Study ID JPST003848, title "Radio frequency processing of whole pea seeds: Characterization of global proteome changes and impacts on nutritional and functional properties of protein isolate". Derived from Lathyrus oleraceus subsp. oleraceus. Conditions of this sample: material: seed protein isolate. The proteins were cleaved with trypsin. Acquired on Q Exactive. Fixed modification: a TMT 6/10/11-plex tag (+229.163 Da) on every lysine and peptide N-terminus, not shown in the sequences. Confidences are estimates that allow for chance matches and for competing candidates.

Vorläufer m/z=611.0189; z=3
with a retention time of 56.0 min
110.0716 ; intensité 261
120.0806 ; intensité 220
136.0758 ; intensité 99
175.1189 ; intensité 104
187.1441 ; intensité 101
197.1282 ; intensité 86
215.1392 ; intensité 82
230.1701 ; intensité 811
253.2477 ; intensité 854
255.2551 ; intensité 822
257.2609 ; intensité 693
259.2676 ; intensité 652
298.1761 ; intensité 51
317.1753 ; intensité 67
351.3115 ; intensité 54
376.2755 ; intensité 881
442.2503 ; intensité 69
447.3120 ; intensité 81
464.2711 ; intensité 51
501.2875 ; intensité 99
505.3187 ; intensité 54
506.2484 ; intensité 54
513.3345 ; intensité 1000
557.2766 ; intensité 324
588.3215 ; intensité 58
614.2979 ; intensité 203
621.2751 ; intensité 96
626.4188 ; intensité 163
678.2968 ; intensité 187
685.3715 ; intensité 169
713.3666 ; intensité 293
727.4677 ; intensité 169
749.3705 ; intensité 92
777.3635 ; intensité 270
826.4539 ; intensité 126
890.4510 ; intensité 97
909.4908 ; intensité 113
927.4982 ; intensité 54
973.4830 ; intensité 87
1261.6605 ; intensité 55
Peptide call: M(+15.99)EN(+0.98)GVLTLTLHK - 0.99
PTMs: oxidation on M1 and deamidation on N3 | Molecular formula: C75[13C]8H141N17[15N]2O24S | Error: +1.2 ppm | Matched intensity: 53% | Cleavages seen: 9 of 11 | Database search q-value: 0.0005 | Precursor neutral mass: 1830.035 Da
Annotated peaks: 376.2755 y1 +K, 513.3345 y2 +H, 626.4188 y3 +L, 727.4677 y4 +T, 506.2484 b2 +M(+15.99)E, 621.2751 b3 +N(+0.98), 678.2968 b4 +G, 777.3635 b5 +V, 890.4510 b6 +L, 442.2503 b2-CH4SO, 557.2766 b3-CH4SO, 614.2979 b4-CH4SO, 713.3666 b5-CH4SO, 826.4539 b6-CH4SO, 927.4982 b7-CH4SO, 973.4830 b7-H2O, 749.3705 a5, 110.0716 immonium H, 230.1701 cleaved tag